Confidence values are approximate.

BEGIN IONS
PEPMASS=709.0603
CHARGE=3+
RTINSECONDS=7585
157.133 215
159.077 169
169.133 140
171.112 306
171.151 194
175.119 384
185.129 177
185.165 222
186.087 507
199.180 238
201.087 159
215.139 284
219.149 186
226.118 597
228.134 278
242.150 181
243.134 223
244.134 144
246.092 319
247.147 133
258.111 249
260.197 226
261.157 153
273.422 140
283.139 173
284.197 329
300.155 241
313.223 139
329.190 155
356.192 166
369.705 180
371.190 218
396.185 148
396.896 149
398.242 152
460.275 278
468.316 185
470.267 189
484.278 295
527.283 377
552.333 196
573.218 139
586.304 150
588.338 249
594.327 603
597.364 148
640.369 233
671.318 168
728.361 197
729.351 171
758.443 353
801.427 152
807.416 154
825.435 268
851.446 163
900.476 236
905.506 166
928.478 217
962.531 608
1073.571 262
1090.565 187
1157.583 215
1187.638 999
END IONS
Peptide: IEGAVGIGQIPQGFGIQAELK - secure, 99%
Mods: none
Elemental formula: C96H157N25O29
Theoretical neutral mass: 2124.1579 Da
Precursor error: +0.5 ppm
Intensity explained: 43%
Taxon: Cupriavidus metallidurans
Observed mass: 2124.159 Da
Fragment matches:
215.139 a2
228.134 int GAV
243.134 b2
258.111 int EGA
260.197 y2
283.139 int PQG
300.155 b3
356.192 int GIGQ
371.190 b4
460.275 y4
470.267 b5
527.283 b6
588.338 y5
594.327 y11²⁺
640.369 b7
758.443 y7
825.435 b9
905.506 y8
962.531 y9
1073.571 y10-NH3
1187.638 y11

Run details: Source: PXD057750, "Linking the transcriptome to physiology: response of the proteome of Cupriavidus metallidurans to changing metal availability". Source organism: Cupriavidus metallidurans CH34. Sample conditions: medium: Tris-buffered mineral salt medium with sodium gluconate. The peptides come from proteins digested with trypsin. Instrument = Orbitrap Exploris 480; fragmentation = HCD.